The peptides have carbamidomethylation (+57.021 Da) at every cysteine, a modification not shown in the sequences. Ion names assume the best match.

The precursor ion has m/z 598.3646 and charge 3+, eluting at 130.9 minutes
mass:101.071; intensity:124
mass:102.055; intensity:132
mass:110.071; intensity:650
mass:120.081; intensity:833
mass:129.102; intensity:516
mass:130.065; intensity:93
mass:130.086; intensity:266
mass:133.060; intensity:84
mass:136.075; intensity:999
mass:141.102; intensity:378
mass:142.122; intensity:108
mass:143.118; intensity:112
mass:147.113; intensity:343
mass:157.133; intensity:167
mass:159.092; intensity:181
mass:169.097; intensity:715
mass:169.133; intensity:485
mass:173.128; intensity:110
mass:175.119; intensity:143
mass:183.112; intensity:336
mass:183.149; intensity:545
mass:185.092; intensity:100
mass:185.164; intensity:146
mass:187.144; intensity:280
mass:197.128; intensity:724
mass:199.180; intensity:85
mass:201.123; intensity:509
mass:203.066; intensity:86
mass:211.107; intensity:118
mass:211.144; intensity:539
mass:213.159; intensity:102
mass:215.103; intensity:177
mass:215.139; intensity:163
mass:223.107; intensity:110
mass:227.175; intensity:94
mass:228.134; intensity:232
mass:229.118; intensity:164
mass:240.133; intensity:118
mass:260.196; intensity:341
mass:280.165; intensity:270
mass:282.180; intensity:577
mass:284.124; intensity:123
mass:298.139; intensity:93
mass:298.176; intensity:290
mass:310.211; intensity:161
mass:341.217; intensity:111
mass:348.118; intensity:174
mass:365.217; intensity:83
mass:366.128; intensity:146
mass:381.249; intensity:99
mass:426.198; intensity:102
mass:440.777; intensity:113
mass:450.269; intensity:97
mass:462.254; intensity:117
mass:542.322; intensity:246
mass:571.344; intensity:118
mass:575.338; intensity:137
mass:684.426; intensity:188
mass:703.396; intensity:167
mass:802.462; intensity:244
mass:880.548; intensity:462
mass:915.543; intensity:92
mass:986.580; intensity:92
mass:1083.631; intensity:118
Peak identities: [(197.128, "b2-H2O"), (282.180, "internal-PLA"), (129.102, "y1-H2O"), (147.113, "y1"), (260.196, "y2"), (298.176, "b3-H2O"), (187.144, "a2"), (130.086, "y1-NH3"), (542.322, "y10++"), (802.462, "y7"), (703.396, "y6"), (215.139, "b2"), (575.338, "y5"), (101.071, "immonium Q"), (240.133, "internal-APA"), (1083.631, "y10"), (462.254, "y4"), (341.217, "internal-IVQ"), (381.249, "internal-PAIV"), (450.269, "internal-PLAPA"), (915.543, "y8"), (986.580, "y9")]
Assignment: ITTLPLAPAIVQLSDIK [very strong, 99%]
Precursor error: +0.5 ppm
Explained intensity: 33%
Measured neutral mass: 1792.072 Da
Order not shown by the fragments: I1-T2, T3-A7, S14-D15

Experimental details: Sampled organism(s): Brugia malayi. Peptides were generated by digestion with trypsin. Acquisition: HCD on Q Exactive.